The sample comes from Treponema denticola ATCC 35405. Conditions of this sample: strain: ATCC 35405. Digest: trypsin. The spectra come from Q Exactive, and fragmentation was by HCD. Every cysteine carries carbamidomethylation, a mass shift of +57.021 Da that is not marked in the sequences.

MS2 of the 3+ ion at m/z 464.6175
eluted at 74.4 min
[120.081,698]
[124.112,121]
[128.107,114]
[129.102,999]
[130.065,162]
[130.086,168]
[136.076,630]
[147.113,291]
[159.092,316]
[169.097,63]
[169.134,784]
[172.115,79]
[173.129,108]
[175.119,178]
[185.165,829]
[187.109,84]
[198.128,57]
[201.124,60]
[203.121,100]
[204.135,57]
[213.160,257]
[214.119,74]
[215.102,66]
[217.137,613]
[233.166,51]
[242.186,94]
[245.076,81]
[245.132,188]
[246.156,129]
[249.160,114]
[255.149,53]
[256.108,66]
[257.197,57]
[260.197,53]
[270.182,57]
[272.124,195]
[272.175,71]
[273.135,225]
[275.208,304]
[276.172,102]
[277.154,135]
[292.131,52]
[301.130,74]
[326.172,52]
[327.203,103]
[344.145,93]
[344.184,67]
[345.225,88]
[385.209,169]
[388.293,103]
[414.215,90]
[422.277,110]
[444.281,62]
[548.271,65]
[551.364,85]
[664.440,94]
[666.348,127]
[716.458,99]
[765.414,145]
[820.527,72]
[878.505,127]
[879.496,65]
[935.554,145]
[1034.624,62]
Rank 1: LMLVDGVLYIKK
P(correct): 99%
PTMs: none; Calculated monoisotopic mass: 1390.8258 Da; Share of listed intensity explained: 38%; Bond coverage: 8 of 11; Neutral mass: 1390.831 Da; Order not shown by the fragments: L1-M2, G6-V7, L8-Y9
Fragment ions: y1 147.113; y2 275.208; y3 388.293; y5 664.440; y7 820.527; y8 935.554; y9 1034.624; b2 245.132; y1-18 129.102; y1-17 130.086; y2-18 257.197; a2 217.137; internal GVL 270.182; internal VDG 272.124; internal LVDG 385.209; immonium Y 136.076
Likely interfering peptide: IVNWLVDEFKK, charge 3, m/z 464.26; its peaks: b2 213.160; b3 327.203; y3 422.277; y5 666.348; y6 765.414; y7 878.505